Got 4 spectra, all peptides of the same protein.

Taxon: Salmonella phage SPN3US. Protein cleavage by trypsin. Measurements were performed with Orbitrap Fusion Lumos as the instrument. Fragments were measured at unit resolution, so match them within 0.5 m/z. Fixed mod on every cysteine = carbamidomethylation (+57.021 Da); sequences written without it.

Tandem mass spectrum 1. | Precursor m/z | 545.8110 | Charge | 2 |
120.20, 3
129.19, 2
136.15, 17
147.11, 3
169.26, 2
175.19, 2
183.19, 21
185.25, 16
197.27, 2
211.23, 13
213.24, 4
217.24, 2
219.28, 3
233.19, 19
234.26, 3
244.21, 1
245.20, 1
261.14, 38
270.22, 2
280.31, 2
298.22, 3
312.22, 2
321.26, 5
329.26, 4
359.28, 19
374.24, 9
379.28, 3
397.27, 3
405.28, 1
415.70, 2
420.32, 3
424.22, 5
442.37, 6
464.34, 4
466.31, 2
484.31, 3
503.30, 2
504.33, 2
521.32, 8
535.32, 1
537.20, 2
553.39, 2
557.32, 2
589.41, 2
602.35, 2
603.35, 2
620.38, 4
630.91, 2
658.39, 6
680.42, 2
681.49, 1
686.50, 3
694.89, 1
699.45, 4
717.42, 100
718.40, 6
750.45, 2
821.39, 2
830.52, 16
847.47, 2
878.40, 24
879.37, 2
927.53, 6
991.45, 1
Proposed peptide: YPIPVTVSSK
Conf.: secure
Not ruled out: nothing close
Annotation: 147.11 y1, 321.26 y3, 420.32 y4, 521.32 y5, 620.38 y6, 717.42 y7, 359.28 y7^2+, 830.52 y8, 927.53 y9, 464.34 y9^2+, 261.14 b2, 374.24 b3, 602.35 y6-18, 699.45 y7-18, 233.19 a2, 718.40 y7 13C

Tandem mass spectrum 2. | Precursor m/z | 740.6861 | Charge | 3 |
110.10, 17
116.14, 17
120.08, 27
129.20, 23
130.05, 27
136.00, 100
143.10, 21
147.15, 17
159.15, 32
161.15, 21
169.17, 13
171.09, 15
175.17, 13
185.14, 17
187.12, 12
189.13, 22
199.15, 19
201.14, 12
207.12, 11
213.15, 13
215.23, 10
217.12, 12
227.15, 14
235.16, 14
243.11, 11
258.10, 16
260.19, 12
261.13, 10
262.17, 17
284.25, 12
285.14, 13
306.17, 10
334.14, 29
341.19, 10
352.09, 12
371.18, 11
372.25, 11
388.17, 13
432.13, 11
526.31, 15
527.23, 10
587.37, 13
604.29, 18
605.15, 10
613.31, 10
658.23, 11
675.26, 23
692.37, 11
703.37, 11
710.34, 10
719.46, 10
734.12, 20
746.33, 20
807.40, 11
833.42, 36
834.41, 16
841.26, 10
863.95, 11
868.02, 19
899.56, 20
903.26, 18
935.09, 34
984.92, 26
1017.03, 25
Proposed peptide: STYAALFHM(ox)YWSAASEQLK
Conf.: secure
Not ruled out: nothing close
Annotation: 147.15 y1, 260.19 y2, 388.17 y3, 604.29 y5, 675.26 y6, 746.33 y7, 833.42 y8, 734.12 y12^2+, 807.40 y13^2+, 863.95 y14^2+, 899.56 y15^2+, 935.09 y16^2+, 189.13 b2, 352.09 b3, 243.11 y2-17, 371.18 y3-17, 171.09 b2-18, 334.14 b3-18, 161.15 a2, 110.10 imm H, 120.08 imm F, 136.00 imm Y, 159.15 imm W, 834.41 y8 13C

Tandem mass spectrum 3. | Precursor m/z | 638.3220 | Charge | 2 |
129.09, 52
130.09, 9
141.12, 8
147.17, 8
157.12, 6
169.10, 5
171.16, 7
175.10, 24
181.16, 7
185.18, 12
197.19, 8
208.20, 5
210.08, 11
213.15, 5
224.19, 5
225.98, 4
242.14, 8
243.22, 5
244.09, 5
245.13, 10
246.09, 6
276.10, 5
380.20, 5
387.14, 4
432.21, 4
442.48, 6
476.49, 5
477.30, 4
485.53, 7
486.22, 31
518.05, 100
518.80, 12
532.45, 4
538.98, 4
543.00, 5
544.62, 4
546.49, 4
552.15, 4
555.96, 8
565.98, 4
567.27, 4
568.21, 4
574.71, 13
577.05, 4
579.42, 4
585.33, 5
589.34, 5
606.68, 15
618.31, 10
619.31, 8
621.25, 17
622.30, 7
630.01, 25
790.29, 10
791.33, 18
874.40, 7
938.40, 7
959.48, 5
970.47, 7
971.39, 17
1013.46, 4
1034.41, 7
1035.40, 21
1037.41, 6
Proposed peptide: KLPM(ox)GDSQIDR
Conf.: secure
Not ruled out: nothing close
Annotation: 175.10 y1, 618.31 y5, 790.29 y7, 1034.41 y9, 518.05 y9^2+, 574.71 y10^2+, 242.14 b2, 486.22 b4, 157.12 y1-18, 224.19 b2-18

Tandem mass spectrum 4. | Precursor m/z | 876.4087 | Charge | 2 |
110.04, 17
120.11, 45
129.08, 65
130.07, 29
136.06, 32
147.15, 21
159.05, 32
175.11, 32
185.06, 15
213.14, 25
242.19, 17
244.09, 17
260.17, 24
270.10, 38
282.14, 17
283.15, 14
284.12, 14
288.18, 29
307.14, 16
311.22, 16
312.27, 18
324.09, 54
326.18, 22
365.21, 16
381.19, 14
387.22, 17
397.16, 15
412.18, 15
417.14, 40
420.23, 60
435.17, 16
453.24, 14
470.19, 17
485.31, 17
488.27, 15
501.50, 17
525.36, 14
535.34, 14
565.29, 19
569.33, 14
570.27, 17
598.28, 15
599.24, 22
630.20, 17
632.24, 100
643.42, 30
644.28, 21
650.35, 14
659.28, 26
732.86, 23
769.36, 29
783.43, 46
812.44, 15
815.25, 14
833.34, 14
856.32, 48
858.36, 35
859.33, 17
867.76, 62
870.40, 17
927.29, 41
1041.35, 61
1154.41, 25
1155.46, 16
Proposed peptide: WTFYLNASHPDTGSR
Conf.: secure
Not ruled out: nothing close
Annotation: 175.11 y1, 420.23 y4, 535.34 y5, 632.24 y6, 769.36 y7, 856.32 y8, 927.29 y9, 1041.35 y10, 1154.41 y11, 659.28 y12^2+, 732.86 y13^2+, 783.43 y14^2+, 288.18 b2, 435.17 b3, 598.28 b4, 244.09 y2-18, 270.10 b2-18, 417.14 b3-18, 260.17 a2, 570.27 a4, 867.76 precursor-18^2+, 110.04 imm H, 120.11 imm F, 136.06 imm Y, 1155.46 y11 13C

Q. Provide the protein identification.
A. DNA-directed RNA polymerase (SPN3US_0034, G5DEC7).

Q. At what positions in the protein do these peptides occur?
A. YPIPVTVSSK (440-449), STYAALFHMYWSAASEQLK (491-509), WTFYLNASHPDTGSR (539-553), KLPMGDSQIDR (714-724).

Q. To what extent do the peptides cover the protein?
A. 55 of 745 residues, which is 7%.